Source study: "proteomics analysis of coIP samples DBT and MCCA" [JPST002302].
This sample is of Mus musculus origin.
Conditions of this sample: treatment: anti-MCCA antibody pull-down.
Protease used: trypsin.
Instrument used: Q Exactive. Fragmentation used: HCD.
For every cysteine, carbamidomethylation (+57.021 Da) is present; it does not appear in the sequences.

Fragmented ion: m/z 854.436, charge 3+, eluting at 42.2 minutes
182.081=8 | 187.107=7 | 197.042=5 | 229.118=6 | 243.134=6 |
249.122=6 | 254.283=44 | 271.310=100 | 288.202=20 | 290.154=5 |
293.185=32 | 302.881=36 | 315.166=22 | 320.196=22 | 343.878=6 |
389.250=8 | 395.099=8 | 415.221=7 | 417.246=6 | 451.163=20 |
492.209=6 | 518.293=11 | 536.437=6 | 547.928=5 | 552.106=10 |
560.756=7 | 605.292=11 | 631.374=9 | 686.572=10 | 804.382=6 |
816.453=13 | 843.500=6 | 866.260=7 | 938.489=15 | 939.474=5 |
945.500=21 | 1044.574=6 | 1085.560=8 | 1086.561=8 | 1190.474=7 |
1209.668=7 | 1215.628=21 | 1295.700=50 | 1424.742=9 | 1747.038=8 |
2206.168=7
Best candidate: (+26.02)-YSSQLAQMQGLIGNVESQLAEIR, 35%; other, 65%
Precursor neutral mass: 2560.286 Da
Fragment matches:
288.202	y2
417.246	y3
816.453	y7
945.500	y8
1044.574	y9
1215.628	y11
492.209	b4
605.292	b5
804.382	b7
249.122	a2